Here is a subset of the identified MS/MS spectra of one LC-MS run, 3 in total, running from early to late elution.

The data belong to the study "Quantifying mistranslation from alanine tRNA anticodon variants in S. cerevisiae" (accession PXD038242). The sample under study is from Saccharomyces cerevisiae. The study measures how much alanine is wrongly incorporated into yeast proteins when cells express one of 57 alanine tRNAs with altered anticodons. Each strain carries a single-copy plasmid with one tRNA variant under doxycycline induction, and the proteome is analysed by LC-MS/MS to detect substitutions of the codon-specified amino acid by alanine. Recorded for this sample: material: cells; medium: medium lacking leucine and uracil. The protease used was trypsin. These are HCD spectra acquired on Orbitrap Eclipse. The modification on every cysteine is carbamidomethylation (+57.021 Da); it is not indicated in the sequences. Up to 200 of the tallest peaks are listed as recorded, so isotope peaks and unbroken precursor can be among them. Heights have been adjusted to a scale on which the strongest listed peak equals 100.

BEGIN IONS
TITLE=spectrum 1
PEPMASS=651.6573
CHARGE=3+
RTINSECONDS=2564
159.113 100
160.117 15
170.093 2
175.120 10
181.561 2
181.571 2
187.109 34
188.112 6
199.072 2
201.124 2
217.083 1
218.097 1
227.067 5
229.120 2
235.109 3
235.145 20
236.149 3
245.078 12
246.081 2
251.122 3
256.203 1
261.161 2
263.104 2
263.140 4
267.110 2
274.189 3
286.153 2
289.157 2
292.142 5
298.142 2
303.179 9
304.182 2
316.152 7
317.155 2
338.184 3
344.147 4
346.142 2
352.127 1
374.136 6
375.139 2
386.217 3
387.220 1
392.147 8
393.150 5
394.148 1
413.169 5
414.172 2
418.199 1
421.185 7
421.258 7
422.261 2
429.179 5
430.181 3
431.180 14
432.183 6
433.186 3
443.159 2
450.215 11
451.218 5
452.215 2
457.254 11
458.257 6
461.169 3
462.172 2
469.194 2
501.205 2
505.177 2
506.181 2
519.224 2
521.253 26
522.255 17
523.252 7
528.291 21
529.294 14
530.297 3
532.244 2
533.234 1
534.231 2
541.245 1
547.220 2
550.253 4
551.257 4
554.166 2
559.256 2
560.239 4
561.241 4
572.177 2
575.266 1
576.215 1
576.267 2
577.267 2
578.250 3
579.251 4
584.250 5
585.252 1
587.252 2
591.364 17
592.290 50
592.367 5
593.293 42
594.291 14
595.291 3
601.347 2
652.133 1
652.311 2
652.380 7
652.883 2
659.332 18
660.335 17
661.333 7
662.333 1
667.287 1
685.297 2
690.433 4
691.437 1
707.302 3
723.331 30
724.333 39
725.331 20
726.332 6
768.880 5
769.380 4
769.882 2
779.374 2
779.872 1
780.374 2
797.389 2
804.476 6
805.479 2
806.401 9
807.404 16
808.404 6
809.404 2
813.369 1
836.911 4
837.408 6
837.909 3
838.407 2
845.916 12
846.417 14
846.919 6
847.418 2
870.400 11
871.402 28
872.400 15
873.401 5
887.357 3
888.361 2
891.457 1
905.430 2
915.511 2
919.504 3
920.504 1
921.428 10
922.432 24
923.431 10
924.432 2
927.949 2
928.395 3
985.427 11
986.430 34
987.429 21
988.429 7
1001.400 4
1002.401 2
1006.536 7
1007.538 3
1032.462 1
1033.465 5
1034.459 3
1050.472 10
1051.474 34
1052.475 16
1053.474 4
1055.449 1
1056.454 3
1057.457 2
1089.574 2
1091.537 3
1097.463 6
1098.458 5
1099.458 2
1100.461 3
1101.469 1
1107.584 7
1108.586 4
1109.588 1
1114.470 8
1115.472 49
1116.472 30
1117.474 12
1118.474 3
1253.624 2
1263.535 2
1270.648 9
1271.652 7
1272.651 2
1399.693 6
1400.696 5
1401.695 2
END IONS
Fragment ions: 235.145 -> a2, 591.364 -> y4, 846.417 -> y14++ iso1, 845.916 -> y14++, 175.120 -> y1, 1270.648 -> y10, 421.258 -> y3, 1006.536 -> y8, 1271.652 -> y10 iso1, 1107.584 -> y9, 846.919 -> y14++ iso2, 1399.693 -> y11, 804.476 -> y6, 837.408 -> y14-NH3++, 592.367 -> y4 iso1, 1400.696 -> y11 iso1, 768.880 -> y12++, 1108.586 -> y9 iso1, 690.433 -> y5, 769.380 -> y12++ iso1, 263.140 -> b2, 836.911 -> y14-H2O++, 1007.538 -> y8 iso1, 837.909 -> y14-NH3++ iso1, 919.504 -> y7, 236.149 -> a2 iso1, 274.189 -> y2, 805.479 -> y6 iso1, 769.882 -> y12++ iso2, 847.418 -> y14++ iso3, 1401.695 -> y11 iso2, 1263.535 -> b11, 1272.651 -> y10 iso2, 422.261 -> y3 iso1, 797.389 -> y13++, 838.407 -> y14-NH3++ iso2, 1253.624 -> y10-NH3, 1089.574 -> y9-H2O, 691.437 -> y5 iso1, 920.504 -> y7 iso1, 1109.588 -> y9 iso2
Leading candidate: VYPGHEYTSDNVK(+42.01)FVR
Est. probability: 90%
Runners-up: none

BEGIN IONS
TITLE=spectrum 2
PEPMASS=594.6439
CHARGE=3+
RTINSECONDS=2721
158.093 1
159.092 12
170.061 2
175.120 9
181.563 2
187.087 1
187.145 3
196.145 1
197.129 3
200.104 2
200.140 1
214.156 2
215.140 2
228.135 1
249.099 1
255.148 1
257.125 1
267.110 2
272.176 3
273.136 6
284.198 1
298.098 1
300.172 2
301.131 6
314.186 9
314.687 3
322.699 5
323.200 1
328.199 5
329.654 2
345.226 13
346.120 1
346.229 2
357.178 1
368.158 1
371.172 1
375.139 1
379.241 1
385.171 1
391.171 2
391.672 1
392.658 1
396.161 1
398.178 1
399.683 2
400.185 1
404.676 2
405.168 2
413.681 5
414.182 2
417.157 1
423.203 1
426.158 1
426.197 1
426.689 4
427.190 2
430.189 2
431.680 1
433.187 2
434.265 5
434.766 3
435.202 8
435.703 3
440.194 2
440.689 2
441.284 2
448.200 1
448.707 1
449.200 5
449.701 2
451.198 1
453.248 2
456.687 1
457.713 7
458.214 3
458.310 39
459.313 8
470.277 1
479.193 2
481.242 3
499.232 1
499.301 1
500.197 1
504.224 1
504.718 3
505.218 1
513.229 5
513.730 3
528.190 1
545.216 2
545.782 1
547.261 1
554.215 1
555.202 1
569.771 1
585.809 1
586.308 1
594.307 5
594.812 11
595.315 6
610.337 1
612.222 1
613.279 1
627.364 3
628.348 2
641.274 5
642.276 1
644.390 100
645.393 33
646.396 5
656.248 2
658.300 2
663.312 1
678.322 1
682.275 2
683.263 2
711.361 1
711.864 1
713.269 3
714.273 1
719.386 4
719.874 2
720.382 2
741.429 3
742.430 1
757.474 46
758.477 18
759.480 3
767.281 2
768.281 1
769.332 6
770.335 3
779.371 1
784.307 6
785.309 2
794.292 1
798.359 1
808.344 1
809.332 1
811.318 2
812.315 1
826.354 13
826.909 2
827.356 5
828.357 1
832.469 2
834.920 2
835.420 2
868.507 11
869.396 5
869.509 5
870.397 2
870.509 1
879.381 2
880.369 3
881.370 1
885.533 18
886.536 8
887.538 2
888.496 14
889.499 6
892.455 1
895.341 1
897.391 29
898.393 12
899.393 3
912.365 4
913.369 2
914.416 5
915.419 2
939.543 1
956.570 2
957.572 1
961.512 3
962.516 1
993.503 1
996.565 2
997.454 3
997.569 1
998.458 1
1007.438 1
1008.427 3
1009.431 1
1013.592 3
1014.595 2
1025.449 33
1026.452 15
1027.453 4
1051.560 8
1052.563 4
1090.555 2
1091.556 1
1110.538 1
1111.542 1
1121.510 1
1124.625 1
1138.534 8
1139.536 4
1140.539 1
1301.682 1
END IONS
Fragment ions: 644.390 -> y4, 757.474 -> y5, 458.310 -> y3, 1025.449 -> b9, 645.393 -> y4 iso1, 897.391 -> b8, 758.477 -> y5 iso1, 885.533 -> y6, 1026.452 -> b9 iso1, 345.226 -> y2, 826.354 -> b7, 898.393 -> b8 iso1, 159.092 -> immonium W, 868.507 -> y6-NH3, 314.186 -> y4-NH3++, 175.120 -> y1, 459.313 -> y3 iso1, 886.536 -> y6 iso1, 1138.534 -> b10, 769.332 -> b6, 322.699 -> y4++, 869.396 -> a8, 641.274 -> b5, 449.200 -> b8++, 869.509 -> y6-NH3 iso1, 513.229 -> b9++, 413.681 -> b7++, 646.396 -> y4 iso2, 328.199 -> y2-NH3, 827.356 -> b7 iso1, 1139.536 -> b10 iso1, 1027.453 -> b9 iso2, 481.242 -> b4, 899.393 -> b8 iso2, 627.364 -> y4-NH3, 759.480 -> y5 iso2, 187.145 -> a2, 272.176 -> int. IW-CO, 197.129 -> b2-H2O, 314.687 -> y4-NH3++ iso1, 1008.427 -> b9-NH3, 513.730 -> b9++ iso1, 770.335 -> b6 iso1, 1013.592 -> y8, 997.454 -> a9, 880.369 -> b8-NH3, 504.718 -> b9-NH3++, 441.284 -> y3-NH3, 834.920 -> y13++, 300.172 -> int. IW, 215.140 -> b2, 879.381 -> b8-H2O, 440.194 -> b8-H2O++, 449.701 -> b8++ iso1, 870.397 -> a8 iso1, 346.229 -> y2 iso1, 996.565 -> y8-NH3, 440.689 -> b8-NH3++, 414.182 -> b7++ iso1, 200.104 -> int. AQ, 719.874 -> y11++, 956.570 -> y7, 1014.595 -> y8 iso1, 405.168 -> b7-NH3++, 887.538 -> y6 iso2, 453.248 -> a4, 267.110 -> int. EH, 835.420 -> y13++ iso1, 404.676 -> b7-H2O++, 504.224 -> b9-H2O++, 1121.510 -> b10-NH3, 368.158 -> int. TEH, 613.279 -> a5, 1110.538 -> a10, 1009.431 -> b9-NH3 iso1, 470.277 -> y7-NH3++, 257.125 -> int. QGA, 809.332 -> b7-NH3, 298.098 -> int. HC, 379.241 -> y5++, 323.200 -> y4++ iso1, 528.190 -> int. TEHC, 642.276 -> b5 iso1, 284.198 -> int. LK(+42.01), 1007.438 -> b9-H2O, 998.458 -> a9 iso1, 711.361 -> y11-NH3++, 828.357 -> b7 iso2, 939.543 -> y7-NH3, 1301.682 -> y10, 798.359 -> a7, 569.771 -> b10++, 1140.539 -> b10 iso2, 711.864 -> y11-NH3++ iso1, 881.370 -> b8-NH3 iso1, 997.569 -> y8-NH3 iso1, 1111.542 -> a10 iso1, 870.509 -> y6-NH3 iso2, 417.157 -> int. CQGA, 505.218 -> b9-NH3++ iso1, 426.158 -> int. HCQ, 385.171 -> b6++, 808.344 -> b7-H2O, 249.099 -> int. EH-H2O, 346.120 -> int. CQG, 555.202 -> int. EHCQ, 957.572 -> y7 iso1, 1124.625 -> y9-NH3, 158.093 -> y1-NH3
Leading candidate: LTEHCQGAQIWLK(+42.01)R
Est. probability: 99%
Runners-up: none

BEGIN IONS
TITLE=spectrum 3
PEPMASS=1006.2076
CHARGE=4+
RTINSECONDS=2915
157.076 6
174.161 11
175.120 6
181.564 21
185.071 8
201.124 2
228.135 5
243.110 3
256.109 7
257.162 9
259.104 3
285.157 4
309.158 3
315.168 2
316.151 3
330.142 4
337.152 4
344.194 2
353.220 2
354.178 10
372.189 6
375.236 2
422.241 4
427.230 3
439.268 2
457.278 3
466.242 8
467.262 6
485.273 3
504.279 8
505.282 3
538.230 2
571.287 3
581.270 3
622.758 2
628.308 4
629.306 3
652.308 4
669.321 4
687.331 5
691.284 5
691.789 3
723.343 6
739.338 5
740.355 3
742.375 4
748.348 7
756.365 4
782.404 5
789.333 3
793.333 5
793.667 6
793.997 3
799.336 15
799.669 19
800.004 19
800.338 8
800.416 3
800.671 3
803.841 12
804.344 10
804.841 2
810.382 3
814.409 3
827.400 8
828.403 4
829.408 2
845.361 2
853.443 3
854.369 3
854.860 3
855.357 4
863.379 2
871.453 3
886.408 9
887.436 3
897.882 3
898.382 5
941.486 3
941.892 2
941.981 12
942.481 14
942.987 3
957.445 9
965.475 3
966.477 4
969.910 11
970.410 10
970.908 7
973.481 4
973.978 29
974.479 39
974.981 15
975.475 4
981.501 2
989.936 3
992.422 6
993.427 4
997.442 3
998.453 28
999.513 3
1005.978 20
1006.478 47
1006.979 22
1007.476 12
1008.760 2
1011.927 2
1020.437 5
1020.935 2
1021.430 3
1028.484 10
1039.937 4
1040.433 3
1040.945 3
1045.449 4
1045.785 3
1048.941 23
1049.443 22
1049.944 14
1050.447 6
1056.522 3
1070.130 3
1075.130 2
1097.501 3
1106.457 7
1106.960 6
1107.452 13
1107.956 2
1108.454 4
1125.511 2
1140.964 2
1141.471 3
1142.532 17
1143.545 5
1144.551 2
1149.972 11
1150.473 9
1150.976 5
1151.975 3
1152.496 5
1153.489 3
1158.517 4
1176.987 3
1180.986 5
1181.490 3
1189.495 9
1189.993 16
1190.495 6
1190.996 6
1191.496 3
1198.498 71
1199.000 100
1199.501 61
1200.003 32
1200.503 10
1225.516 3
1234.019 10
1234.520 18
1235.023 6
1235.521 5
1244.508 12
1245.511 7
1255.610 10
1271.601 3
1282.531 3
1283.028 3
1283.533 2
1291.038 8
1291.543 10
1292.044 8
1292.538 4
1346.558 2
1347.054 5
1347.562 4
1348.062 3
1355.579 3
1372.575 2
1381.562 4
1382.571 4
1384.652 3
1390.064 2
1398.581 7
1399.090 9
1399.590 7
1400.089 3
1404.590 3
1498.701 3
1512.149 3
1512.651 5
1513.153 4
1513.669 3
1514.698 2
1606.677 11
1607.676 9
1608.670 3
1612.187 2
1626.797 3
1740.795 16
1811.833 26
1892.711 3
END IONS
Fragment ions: 1199.000 -> y22++ iso1, 1198.498 -> y22++, 1199.501 -> y22++ iso2, 1200.003 -> y22++ iso3, 1048.941 -> y19++, 1049.443 -> y19++ iso1, 799.669 -> y22+++ iso1, 800.004 -> y22+++ iso2, 1234.520 -> y23++ iso1, 1189.993 -> y22-NH3++, 799.336 -> y22+++, 1049.944 -> y19++ iso2, 1107.452 -> y9, 803.841 -> y13++, 1244.508 -> y10, 1149.972 -> y21++, 1606.677 -> y13, 969.910 -> y17++, 354.178 -> b5-H2O, 1234.019 -> y23++, 1291.543 -> y24++ iso1, 804.344 -> y13++ iso1, 970.410 -> y17++ iso1, 1189.495 -> y22-H2O++, 1150.473 -> y21++ iso1, 1607.676 -> y13 iso1, 257.162 -> a4, 1399.090 -> y26++ iso1, 504.279 -> y4, 1292.044 -> y24++ iso2, 1291.038 -> y24++, 800.338 -> y22+++ iso3, 1398.581 -> y26++, 748.348 -> y6, 1399.590 -> y26++ iso2, 1106.457 -> y20++, 1245.511 -> y10 iso1, 970.908 -> y17++ iso2, 1190.996 -> y22-NH3++ iso2, 1190.495 -> y22-NH3++ iso1, 1235.023 -> y23++ iso2, 1106.960 -> y20++ iso1, 467.262 -> b6-H2O, 175.120 -> y1, 372.189 -> b5, 992.422 -> y8, 1050.447 -> y19++ iso3, 1512.651 -> y28++ iso1, 687.331 -> b8, 228.135 -> int. GK(+42.01), 782.404 -> b9-H2O, 1020.437 -> y18++, 1150.976 -> y21++ iso2, 1347.054 -> y25-NH3++ iso1, 1235.521 -> y23++ iso3, 898.382 -> y15++ iso1, 691.284 -> y11++, 1513.153 -> y28++ iso2, 1347.562 -> y25-NH3++ iso2, 285.157 -> b4, 1381.562 -> y11, 330.142 -> int. SQN, 993.427 -> y8 iso1, 1108.454 -> y9 iso1, 669.321 -> b8-H2O, 1382.571 -> y11 iso1, 1292.538 -> y24++ iso3, 1039.937 -> y19-H2O++, 1282.531 -> y24-NH3++, 897.882 -> y15++, 800.416 -> b9, 1512.149 -> y28++, 854.369 -> y14++, 1608.670 -> y13 iso2, 316.151 -> int. ISD, 485.273 -> b6, 1283.028 -> y24-NH3++ iso1, 457.278 -> a6, 1348.062 -> y25-NH3++ iso3, 1040.433 -> y19-H2O++ iso1, 853.443 -> b10-H2O, 1021.430 -> y18++ iso2, 871.453 -> b10, 243.110 -> int. QN, 1225.516 -> y23-NH3++, 691.789 -> y11++ iso1, 1141.471 -> y21-H2O++ iso1, 1626.797 -> b17, 1400.089 -> y26++ iso3, 999.513 -> b11, 427.230 -> int. AQGK(+42.01), 1191.496 -> y22-NH3++ iso3, 505.282 -> y4 iso1, 1283.533 -> y24-NH3++ iso2, 201.124 -> int. LS, 1140.964 -> y21-H2O++, 981.501 -> b11-H2O, 1346.558 -> y25-NH3++, 1390.064 -> y26-NH3++, 375.236 -> y3, 315.168 -> int. GK(+42.01)S, 804.841 -> y13++ iso2, 1020.935 -> y18++ iso1, 845.361 -> y7-H2O, 622.758 -> y10++, 344.194 -> a5, 1011.927 -> y18-NH3++, 863.379 -> y7
Leading candidate: GGGLSISDIAQGK(+42.01)SQNAPSDGTGSSTPQHHDEDEDELSR
Est. probability: 99%
Runners-up: none